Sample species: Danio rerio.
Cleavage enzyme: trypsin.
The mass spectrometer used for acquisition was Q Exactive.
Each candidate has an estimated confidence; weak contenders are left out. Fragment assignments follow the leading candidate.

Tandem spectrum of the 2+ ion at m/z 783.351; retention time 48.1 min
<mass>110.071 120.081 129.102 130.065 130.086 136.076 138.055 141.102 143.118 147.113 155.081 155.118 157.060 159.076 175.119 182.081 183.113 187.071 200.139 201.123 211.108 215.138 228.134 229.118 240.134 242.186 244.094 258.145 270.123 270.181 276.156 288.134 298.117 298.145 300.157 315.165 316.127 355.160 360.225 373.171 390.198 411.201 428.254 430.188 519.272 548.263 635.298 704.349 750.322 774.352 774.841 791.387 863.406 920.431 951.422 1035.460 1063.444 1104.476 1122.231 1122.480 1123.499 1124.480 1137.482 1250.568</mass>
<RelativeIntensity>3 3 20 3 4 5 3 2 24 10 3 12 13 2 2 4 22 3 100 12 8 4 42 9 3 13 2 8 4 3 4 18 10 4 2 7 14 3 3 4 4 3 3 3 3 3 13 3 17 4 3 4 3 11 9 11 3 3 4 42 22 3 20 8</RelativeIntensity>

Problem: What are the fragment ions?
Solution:
129.102	y1-H2O
130.086	y1-NH3
147.113	y1
258.145	y2-H2O
276.156	y2
288.134	a2
298.117	b2-H2O
300.157	LGE internal
316.127	b2
373.171	y3-H2O
411.201	b3-H2O
519.272	y4
704.349	y6
774.352	precursor-H2O++
774.841	precursor-NH3++
791.387	y7
951.422	y8
1063.444	y9-NH3
1137.482	y10
1250.568	y11

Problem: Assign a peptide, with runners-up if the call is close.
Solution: EWLGEC[Carbamidomethyl]SGQKDEK
Confidence: near certain, 99%
Next best: nothing close